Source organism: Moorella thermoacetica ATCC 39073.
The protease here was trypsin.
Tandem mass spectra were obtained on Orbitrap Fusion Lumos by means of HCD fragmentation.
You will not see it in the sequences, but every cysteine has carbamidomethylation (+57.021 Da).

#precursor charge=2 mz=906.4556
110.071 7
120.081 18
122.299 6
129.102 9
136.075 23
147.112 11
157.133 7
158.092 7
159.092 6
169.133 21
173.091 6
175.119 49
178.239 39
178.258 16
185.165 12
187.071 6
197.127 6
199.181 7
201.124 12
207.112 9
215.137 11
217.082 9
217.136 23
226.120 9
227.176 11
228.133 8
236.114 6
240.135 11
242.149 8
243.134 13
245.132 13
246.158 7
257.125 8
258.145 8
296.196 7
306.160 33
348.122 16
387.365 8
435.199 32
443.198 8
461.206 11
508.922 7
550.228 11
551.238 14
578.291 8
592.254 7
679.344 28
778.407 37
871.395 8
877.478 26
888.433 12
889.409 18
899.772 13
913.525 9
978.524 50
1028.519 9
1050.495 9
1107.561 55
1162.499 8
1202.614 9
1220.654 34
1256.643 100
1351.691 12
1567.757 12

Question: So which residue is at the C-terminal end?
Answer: R = arginine.

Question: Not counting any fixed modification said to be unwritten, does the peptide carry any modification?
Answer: No modification to report.

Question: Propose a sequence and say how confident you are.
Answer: LMTDMLETVVTSGTGTR [0.90]

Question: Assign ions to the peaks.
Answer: 1107.56 = y11; 978.52 = y10; 175.12 = y1; 778.41 = y8; 1220.65 = y12; 679.34 = y7; 877.48 = y9; 217.14 = a2; 348.12 = int. MTD; 245.13 = b2; 1567.76 = y15; 1351.69 = y13; 461.21 = b4; 443.20 = b4-H2O; 578.29 = y6; 158.09 = y1-NH3; 592.25 = b5

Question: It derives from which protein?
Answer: Penicillin-binding protein 1A (Moth_1710, Q2RHS7), residues 535 to 551 (shared; other genes: 1).

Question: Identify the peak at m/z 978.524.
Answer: The ion y10 gives the peak at m/z 978.524; it corresponds to the last 10 residues (TVVTSGTGTR), charge 1+.

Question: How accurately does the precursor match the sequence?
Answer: The expected m/z is 906.4475, making the error +8.9 ppm.

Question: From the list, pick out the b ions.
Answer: b2, b4 and b5.